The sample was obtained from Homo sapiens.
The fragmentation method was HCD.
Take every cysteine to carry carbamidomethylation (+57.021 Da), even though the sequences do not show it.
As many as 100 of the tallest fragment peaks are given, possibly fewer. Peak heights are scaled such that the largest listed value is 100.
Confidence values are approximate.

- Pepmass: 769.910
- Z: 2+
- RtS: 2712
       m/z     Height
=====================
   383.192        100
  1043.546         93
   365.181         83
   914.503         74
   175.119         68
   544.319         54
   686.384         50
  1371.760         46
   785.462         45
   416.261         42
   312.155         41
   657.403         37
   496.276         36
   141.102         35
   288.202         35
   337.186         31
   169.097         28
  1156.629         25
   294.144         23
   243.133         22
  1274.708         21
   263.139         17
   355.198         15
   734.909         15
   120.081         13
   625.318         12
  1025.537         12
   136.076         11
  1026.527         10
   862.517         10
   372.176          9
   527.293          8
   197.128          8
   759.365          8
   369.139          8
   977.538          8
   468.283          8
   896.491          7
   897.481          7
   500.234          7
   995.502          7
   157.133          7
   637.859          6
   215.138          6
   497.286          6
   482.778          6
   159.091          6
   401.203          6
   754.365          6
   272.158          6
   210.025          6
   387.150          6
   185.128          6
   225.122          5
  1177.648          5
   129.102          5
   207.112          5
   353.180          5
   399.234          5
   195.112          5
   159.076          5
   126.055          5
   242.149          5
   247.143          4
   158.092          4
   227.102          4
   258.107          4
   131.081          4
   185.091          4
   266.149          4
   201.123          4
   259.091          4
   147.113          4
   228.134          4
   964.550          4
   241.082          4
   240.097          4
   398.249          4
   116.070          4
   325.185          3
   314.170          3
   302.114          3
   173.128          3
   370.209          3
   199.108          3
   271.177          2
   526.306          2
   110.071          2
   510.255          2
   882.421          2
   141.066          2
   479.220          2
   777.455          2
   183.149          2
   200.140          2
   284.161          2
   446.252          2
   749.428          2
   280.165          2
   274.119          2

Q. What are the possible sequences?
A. [-17.0265]-QISALEEQLQQIR (confident, 99%)

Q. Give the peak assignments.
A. SA-CO internal (131.08), SA-H2O internal (141.07), AL-CO internal (157.13), y1-NH3 (158.09), SA internal (159.08), IS-CO internal (173.13), y1 (175.12), AL internal (185.13), a2 (197.13), IS internal (201.12), b2-H2O (207.11), LE-CO internal (215.14), b2 (225.12), EQ-H2O internal (240.10), EE-H2O internal (241.08), QL internal (242.15), LE internal (243.13), EQ internal (258.11), EE internal (259.09), y2-NH3 (271.18), ISA internal (272.16), a3 (284.16), y2 (288.20), b3-H2O (294.14), b3 (312.16), ALE internal (314.17), a4 (355.20), b4-H2O (365.18), EEQ-H2O internal (369.14), QLQ internal (370.21), LEE internal (372.18), b4 (383.19), EEQ internal (387.15), y3-H2O (398.25), y3-NH3 (399.23), SALE internal (401.20), y3 (416.26), a5 (468.28), b5 (496.28), LEEQ internal (500.23), y4-H2O (526.31), y4-NH3 (527.29), y4 (544.32), b6 (625.32), y5 (657.40), b7 (754.37), y6 (785.46), b8 (882.42), y7-H2O (896.49), y7-NH3 (897.48), y7 (914.50), b9 (995.50), y8-H2O (1025.54), y8-NH3 (1026.53), y8 (1043.55), y9 (1156.63)
Probable co-eluting peptide: APPPSIDLTNFLVR [z=2] - b2 (169.10), b3 (266.15), y6 (749.43), y7 (862.52), y8 (977.54), y10 (1177.65), y11 (1274.71), y12 (1371.76)